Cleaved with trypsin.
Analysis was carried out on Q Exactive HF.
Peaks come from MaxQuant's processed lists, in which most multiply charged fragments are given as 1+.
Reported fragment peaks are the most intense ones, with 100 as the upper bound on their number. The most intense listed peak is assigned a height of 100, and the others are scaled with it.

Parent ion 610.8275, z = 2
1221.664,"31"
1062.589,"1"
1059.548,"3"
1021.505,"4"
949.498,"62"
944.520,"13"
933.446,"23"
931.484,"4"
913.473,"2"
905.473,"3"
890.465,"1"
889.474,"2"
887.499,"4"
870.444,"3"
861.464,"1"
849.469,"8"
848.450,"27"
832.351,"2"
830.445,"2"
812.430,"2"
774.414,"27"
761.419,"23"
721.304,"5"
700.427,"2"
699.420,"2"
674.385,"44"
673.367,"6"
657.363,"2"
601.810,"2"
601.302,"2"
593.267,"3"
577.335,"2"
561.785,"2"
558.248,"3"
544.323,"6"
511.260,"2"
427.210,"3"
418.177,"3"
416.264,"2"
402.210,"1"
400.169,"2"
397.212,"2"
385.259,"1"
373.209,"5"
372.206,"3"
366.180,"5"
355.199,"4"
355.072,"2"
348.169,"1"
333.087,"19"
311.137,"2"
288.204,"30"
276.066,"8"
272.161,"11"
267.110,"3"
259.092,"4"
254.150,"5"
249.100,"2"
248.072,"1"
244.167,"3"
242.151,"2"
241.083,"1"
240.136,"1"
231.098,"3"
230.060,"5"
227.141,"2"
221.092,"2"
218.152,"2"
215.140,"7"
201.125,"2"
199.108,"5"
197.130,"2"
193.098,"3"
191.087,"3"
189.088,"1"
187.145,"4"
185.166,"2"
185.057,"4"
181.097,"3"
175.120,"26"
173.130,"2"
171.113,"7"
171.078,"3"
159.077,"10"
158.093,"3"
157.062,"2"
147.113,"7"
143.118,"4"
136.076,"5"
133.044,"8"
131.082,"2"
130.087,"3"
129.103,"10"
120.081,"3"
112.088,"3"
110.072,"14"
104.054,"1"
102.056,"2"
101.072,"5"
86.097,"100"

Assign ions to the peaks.
y1 (175.12); y2 (288.20); y5 (577.34); y6 (674.39); y7 (761.42); y8 (848.45); y9 (949.50); y10 (1062.59); b2 (159.08); b3 (272.16); b4 (373.21); y1-NH3 (158.09); y6-NH3 (657.36); y7-H2O++ (372.21); y8-H2O (830.45); y9-H2O (931.48); b3-H2O (254.15); b4-H2O (355.20); a2 (131.08); a3 (244.17); internal GI-CO (143.12); internal TS-H2O (171.08); internal GI (171.11); internal IT-CO (187.15); internal TS (189.09); internal IT-H2O (197.13); internal IT (215.14); imm(L/I) (86.10); imm(R-NH3) (112.09)

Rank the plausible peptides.
TGITSSPSTTLR (almost certain, 99%)